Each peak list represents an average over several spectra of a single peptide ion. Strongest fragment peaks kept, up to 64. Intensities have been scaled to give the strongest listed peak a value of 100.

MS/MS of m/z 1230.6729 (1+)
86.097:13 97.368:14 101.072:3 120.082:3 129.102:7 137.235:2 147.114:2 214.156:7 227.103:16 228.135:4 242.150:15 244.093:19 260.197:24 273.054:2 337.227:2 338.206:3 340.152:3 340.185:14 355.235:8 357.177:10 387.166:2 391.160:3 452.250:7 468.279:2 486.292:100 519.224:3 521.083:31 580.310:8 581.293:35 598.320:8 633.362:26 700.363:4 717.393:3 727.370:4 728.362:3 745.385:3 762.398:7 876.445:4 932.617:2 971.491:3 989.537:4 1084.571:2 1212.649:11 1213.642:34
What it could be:
1) QLLNEFPELK (0.99)
Modifications: none
Elemental formula: C57H91N13O17
Monoisotopic mass: 1229.6656 Da
Intensity explained: 85%
Organism: Escherichia coli
Order not fixed by the main ion series: Q1-L2, P7-E8
Labelled peaks: y1 147.114; y2 260.197; y4 486.292; y5 633.362; y6 762.398; y7 876.445; y8 989.537; b2 242.150; b3 355.235; b5 598.320; b6 745.385; b8 971.491; b9 1084.571; y1-H2O 129.102; y4-H2O 468.279; b5-H2O 580.310; b5-NH3 581.293; b6-H2O 727.370; b6-NH3 728.362; a1 101.072; a2 214.156; a6 717.393; prec-H2O 1212.649; prec-NH3 1213.642; PE internal 227.103; LN internal 228.135; NE internal 244.093; PEL internal 340.185; LNE internal 357.177; NEF internal 391.160; L/I immonium 86.097; F immonium 120.082

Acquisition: Species: Escherichia coli. MS2 fragmentation method: HCD.